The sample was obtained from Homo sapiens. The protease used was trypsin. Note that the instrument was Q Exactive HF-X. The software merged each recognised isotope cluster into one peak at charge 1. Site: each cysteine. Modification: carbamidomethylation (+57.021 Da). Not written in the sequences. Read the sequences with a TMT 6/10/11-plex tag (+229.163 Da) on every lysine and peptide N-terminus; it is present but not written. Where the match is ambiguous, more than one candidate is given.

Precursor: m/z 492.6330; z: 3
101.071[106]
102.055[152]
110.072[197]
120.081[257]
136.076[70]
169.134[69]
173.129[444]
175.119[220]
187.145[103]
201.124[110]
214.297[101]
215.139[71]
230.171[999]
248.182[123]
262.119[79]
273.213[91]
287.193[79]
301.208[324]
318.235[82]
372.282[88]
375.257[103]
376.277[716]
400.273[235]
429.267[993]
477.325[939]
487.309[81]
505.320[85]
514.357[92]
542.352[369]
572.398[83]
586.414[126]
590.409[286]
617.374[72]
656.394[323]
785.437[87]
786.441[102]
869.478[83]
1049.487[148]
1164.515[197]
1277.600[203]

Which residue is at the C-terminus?
That is lysine (K).

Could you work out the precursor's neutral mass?
1474.877 Da [(m/z − 1.00728) × 3].

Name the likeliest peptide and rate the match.
AQLNETLTK
Confidence: confident, 99%

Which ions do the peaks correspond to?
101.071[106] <immonium Q>
102.055[152] <immonium E>
110.072[197] <n/a>
120.081[257] <n/a>
136.076[70] <n/a>
169.134[69] <n/a>
173.129[444] <n/a>
175.119[220] <n/a>
187.145[103] <internal TL-CO>
201.124[110] <n/a>
214.297[101] <n/a>
215.139[71] <internal TL>
230.171[999] <intact tag>
248.182[123] <n/a>
262.119[79] <n/a>
273.213[91] <a1>
287.193[79] <y3-NH3 2+>
301.208[324] <b1>
318.235[82] <n/a>
372.282[88] <n/a>
375.257[103] <n/a>
376.277[716] <y1>
400.273[235] <n/a>
429.267[993] <b2>
477.325[939] <y2>
487.309[81] <n/a>
505.320[85] <n/a>
514.357[92] <a3>
542.352[369] <b3>
572.398[83] <y3-H2O>
586.414[126] <n/a>
590.409[286] <y3>
617.374[72] <n/a>
656.394[323] <b4>
785.437[87] <b5>
786.441[102] <n/a>
869.478[83] <n/a>
1049.487[148] <n/a>
1164.515[197] <n/a>
1277.600[203] <n/a>

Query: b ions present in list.
b1, b2, b3, b4 and b5.

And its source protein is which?
Kinectin (KTN1, Q86UP2), residues 1260 to 1268.

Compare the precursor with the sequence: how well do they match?
Compared with the calculated m/z (492.6326), the error amounts to +0.7 ppm.

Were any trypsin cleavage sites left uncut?
No missed cleavages.